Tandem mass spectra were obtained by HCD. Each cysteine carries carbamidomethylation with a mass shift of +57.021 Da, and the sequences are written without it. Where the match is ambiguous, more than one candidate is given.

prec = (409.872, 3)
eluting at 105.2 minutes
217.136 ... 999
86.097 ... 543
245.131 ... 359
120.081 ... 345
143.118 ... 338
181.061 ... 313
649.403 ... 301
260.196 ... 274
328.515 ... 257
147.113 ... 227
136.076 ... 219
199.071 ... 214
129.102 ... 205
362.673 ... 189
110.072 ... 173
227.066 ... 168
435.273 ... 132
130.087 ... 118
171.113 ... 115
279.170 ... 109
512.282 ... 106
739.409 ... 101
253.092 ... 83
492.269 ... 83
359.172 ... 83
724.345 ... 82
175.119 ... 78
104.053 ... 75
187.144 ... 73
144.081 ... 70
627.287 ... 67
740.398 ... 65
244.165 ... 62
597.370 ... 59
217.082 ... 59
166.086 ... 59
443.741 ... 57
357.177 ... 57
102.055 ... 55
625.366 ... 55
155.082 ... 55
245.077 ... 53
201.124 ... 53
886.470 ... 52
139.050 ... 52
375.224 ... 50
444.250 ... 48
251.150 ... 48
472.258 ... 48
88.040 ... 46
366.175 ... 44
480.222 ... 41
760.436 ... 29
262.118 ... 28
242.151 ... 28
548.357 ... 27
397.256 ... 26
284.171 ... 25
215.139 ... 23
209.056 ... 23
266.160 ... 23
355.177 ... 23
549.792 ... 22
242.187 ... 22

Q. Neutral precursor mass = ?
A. 1226.594 Da = 3 × (m/z − 1.00728).

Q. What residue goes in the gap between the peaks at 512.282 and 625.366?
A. gap=113.084; residue=leucine or isoleucine (L/I); residue mass=113.084

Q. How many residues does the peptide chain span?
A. Peptide length = 10 residues.

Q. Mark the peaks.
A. 147.113 = y1+ | 260.196 = y2+ | 375.224 = y3+ | 512.282 = y4+ | 625.366 = y5+ | 739.409 = y6+ | 886.470 = y7+ | 443.741 = y7++ | 492.269 = y8++ | 328.515 = y8+++ | 245.077 = b2+ | 129.102 = y1-H2O+ | 130.087 = y1-NH3+ | 242.187 = y2-H2O+ | 227.066 = b2-H2O+ | 102.055 = a1+ | 217.082 = a2+ | 359.172 = int. PFN | 366.175 = int. IHD | 472.258 = int. PFNI | 480.222 = int. NIHD | 724.345 = int. PFNIHD | 86.097 = imm. L/I | 88.040 = imm. D | 110.072 = imm. H | 120.081 = imm. F

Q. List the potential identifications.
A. EDPFNIHDLK
Posterior probability: 0.99